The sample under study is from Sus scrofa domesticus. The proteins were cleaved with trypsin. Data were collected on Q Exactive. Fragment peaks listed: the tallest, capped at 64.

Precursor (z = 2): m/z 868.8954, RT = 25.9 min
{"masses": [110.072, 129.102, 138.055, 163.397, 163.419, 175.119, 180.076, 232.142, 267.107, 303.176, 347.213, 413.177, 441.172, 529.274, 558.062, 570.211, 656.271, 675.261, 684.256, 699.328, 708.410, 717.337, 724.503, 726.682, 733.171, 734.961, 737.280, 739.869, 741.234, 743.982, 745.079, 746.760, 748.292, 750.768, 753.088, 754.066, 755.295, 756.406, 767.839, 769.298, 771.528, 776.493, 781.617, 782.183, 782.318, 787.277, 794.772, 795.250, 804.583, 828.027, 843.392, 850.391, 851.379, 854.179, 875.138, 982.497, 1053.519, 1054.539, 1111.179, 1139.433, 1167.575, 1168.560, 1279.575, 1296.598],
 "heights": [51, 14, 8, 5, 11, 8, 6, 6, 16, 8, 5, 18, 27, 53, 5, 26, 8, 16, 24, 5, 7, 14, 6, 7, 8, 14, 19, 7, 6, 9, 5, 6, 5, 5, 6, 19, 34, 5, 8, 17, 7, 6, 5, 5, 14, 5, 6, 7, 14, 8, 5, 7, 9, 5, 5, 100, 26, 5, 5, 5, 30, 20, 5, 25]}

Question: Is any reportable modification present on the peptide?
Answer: No reportable modification.

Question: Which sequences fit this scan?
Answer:
* SSEHENAPENIPEAGR	99%

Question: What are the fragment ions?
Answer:
y1	175.119
y2	232.142
y3	303.176
y5	529.274
y7	756.406
y9	982.497
y10	1053.519
y11	1167.575
y12	1296.598
y13^2	717.337
b4	441.172
b5	570.211
b6	684.256
b7	755.295
y12-17	1279.575
b7-18	737.280
a4	413.177
int(EH)	267.107
imm H	110.072

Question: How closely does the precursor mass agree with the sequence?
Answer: +0.1 ppm, based on a calculated m/z of 868.8954.

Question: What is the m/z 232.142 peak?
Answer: mz=232.142; ion=y2; description=the last 2 residues (GR), charge 1+

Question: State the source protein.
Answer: PDZK1-interacting protein 1 (PDZK1IP1, A0A8D1PTS6), residues 92 to 107.